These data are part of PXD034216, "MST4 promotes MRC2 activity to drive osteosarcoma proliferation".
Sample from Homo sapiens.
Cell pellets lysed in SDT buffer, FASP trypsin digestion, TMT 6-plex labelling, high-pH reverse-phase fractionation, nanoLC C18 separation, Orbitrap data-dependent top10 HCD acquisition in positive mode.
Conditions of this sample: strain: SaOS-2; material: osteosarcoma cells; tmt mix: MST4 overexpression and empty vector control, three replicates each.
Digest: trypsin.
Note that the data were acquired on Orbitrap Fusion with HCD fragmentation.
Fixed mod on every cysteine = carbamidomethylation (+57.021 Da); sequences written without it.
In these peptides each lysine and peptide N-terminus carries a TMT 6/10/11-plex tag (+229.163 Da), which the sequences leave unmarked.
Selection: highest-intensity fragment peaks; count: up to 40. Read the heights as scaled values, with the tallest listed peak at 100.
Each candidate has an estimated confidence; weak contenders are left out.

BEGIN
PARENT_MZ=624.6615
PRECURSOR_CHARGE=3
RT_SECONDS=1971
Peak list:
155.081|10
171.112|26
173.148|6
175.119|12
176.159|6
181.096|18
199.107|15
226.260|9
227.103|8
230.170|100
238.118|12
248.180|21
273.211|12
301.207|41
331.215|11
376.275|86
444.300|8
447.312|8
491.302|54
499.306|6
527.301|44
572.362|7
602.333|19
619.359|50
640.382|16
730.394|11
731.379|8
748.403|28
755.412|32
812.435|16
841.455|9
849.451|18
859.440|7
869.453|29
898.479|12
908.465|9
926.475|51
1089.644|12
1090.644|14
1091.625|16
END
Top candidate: APELDGGGPTEQDK
Confidence: near certain, 99%
Runners-up: nothing close
Modifications: only the fixed ones; Calculated monoisotopic mass: 1870.9678 Da; Matched intensity: 83%; Measured neutral mass: 1870.963 Da; Residues the ladder does not order: P2-E3
Identified fragments:
376.275 → y1
491.302 → y2
619.359 → y3
748.403 → y4
849.451 → y5
301.207 → b1
527.301 → b3
640.382 → b4
755.412 → b5
812.435 → b6
869.453 → b7
926.475 → b8
602.333 → y3-NH3
730.394 → y4-H2O
731.379 → y4-NH3
908.465 → b8-H2O
273.211 → a1
499.306 → a3
841.455 → a7
898.479 → a8
155.081 → int GP
171.112 → int PT-CO
181.096 → int PT-H2O
199.107 → int PT
227.103 → int PE
230.170 → intact tag